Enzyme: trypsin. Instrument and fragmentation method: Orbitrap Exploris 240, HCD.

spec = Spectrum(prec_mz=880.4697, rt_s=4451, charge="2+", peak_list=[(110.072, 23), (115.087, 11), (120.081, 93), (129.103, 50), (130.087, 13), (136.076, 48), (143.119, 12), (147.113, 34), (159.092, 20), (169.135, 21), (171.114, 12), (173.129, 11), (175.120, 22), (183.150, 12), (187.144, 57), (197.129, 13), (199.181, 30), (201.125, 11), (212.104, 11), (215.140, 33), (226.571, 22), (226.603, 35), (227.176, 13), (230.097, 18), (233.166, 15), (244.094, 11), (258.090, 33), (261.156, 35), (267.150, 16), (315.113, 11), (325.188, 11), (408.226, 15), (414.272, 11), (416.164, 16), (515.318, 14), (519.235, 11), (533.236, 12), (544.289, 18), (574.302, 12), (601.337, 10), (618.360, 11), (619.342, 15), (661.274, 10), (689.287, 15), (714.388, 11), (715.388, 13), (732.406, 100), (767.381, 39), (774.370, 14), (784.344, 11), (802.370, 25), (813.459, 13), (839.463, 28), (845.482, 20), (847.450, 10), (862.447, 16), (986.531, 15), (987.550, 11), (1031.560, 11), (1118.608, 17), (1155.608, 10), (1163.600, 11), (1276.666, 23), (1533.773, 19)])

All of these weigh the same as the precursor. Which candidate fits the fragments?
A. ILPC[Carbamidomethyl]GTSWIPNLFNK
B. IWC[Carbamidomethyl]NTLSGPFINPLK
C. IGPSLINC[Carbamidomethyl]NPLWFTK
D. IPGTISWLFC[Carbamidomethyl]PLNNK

ILPC[Carbamidomethyl]GTSWIPNLFNK, listed as A. The number of matched b and y ions is 11 for A, 1 for B, 2 for C and 2 for D.

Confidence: 0.99
Annotated peaks: {"732.406": "y6", "120.081": "imm(F)", "129.103": "y1-H2O", "767.381": "y13 2+", "261.156": "y2", "147.113": "y1", "199.181": "a2", "1276.666": "y11", "159.092": "imm(W)", "845.482": "y7", "1533.773": "y13", "1118.608": "y9", "416.164": "internal PC[Carbamidomethyl]GT", "408.226": "y3", "715.388": "y6-NH3", "130.087": "y1-NH3", "227.176": "b2", "325.188": "internal IPN", "1031.560": "y8", "315.113": "internal PC[Carbamidomethyl]G"}